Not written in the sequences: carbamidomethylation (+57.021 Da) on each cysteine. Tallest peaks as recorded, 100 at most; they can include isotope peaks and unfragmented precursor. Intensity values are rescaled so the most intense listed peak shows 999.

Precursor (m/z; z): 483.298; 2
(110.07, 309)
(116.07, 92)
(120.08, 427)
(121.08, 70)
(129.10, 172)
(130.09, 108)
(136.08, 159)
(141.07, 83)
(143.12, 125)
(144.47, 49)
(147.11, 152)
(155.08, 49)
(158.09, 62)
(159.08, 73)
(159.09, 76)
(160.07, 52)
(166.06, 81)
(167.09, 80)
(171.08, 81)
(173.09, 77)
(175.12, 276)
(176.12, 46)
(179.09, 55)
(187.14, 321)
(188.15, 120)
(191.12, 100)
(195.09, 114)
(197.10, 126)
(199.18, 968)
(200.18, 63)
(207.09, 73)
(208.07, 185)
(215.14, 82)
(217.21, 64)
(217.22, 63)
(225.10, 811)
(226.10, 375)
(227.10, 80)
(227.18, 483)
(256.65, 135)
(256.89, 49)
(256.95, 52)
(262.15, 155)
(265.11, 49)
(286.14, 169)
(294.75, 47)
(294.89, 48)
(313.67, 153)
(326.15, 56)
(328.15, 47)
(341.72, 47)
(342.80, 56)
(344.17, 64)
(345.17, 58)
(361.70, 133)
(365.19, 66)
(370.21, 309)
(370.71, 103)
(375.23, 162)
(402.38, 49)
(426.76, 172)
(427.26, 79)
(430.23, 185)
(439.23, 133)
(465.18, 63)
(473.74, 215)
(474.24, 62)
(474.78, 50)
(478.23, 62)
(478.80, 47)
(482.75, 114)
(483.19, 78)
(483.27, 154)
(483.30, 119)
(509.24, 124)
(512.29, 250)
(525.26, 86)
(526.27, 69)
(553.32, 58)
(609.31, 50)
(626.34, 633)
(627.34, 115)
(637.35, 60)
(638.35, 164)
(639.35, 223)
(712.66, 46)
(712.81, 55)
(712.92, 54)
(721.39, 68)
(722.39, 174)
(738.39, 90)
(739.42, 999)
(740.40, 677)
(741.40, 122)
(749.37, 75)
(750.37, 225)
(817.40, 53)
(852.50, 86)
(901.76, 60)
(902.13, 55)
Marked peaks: H immonium at 110.07, y1-NH3 at 158.09, y1 at 175.12, y1 isotope at 176.12, a2 at 199.18, a2 isotope at 200.18, b2 at 227.18, y4^2 at 256.65, y2 at 262.15, y5^2 at 313.67, y6-NH3^2 at 361.70, internal-INH at 365.19, y6^2 at 370.21, y6^2 isotope at 370.71, y3 at 375.23, y7^2 at 426.76, y7^2 isotope at 427.26, precursor-NH3^2 at 474.78, precursor^2 at 483.30, y4 at 512.29, y5-NH3 at 609.31, y5 at 626.34, y5 isotope at 627.34, y6-NH3 at 722.39, y6 at 739.42, y7 at 852.50
Suggested sequence: LIINHLSR
Reliability: confident
Modified residues: none
Molecular formula: C43H76N14O11
Calculated monoisotopic mass: 964.5818 Da
Explained intensity: 41%
Organism: Phaffia rhodozyma
Observed mass: 964.581 Da
Residues whose order the peaks leave open: none
Likely co-fragmented peptide: SHTLYWR [z=2] - b2 at 225.10, b3 at 326.15, b4 at 439.23, y4 at 637.35, y5 at 738.39

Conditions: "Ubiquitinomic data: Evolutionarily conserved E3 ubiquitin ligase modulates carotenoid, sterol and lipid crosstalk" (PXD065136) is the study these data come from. Species of origin: Phaffia rhodozyma. Proteins were extracted from 12 h cultures in urea buffer, alkylated with iodoacetamide, digested with trypsin and desalted on C18. K-ε-GG peptides were enriched by antibody. Analysis used nanoLC C18 on a Q Exactive HF-X in positive mode, DDA top20 with HCD. Recorded for this sample: strain: CBS 6938; material: cells; time: 12 h culture; extract: K-ε-GG ubiquitin remnant peptide enrichment. Enzyme: trypsin. The instrument in this experiment was Q Exactive HF-X; ions were fragmented by HCD.